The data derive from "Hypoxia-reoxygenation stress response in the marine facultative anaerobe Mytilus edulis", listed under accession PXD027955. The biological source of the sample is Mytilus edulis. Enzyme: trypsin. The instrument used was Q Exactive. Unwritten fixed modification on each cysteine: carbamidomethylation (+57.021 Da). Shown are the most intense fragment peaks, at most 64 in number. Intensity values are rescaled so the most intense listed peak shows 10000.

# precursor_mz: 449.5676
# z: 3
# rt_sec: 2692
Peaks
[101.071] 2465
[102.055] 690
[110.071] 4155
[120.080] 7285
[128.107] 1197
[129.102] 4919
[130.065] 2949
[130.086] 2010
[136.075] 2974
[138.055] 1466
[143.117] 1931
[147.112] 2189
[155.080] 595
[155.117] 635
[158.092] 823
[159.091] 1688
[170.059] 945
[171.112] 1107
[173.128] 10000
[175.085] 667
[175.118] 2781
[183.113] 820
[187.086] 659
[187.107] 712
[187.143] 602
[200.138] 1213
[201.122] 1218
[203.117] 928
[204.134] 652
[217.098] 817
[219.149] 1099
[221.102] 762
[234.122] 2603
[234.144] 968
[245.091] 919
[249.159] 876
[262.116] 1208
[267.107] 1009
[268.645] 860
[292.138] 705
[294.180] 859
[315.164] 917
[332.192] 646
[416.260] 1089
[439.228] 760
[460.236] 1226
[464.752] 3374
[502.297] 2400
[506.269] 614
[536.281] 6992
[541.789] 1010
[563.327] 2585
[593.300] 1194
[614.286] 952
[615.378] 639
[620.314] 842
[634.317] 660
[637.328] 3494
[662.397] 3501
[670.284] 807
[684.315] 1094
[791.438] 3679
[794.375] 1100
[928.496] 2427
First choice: TVAM[+15.9949]HEVFLQR, 99%
Modifications: oxidation on M4; Calculated monoisotopic mass: 1345.6813 Da; Precursor mass error: -0.2 ppm; Share of listed intensity explained: 41%; Backbone bonds with an ion: 7 of 10; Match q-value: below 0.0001; Protein match: SNX5_6_32 (MEDL_42952, A0A8S3TG69); Taxon: Mytilus edulis; Neutral mass: 1345.681 Da; Residues the ladder does not order: T1-V2, A3-M4, L9-Q10
Assignments:
* 101.071 = Q immonium
* 102.055 = E immonium
* 110.071 = H immonium
* 120.080 = F immonium
* 158.092 = y1-NH3
* 173.128 = a2
* 175.118 = y1
* 183.113 = b2-H2O
* 201.122 = b2
* 416.260 = y3
* 464.752 = y7^2
* 563.327 = y4
* 662.397 = y5
* 791.438 = y6
* 928.496 = y7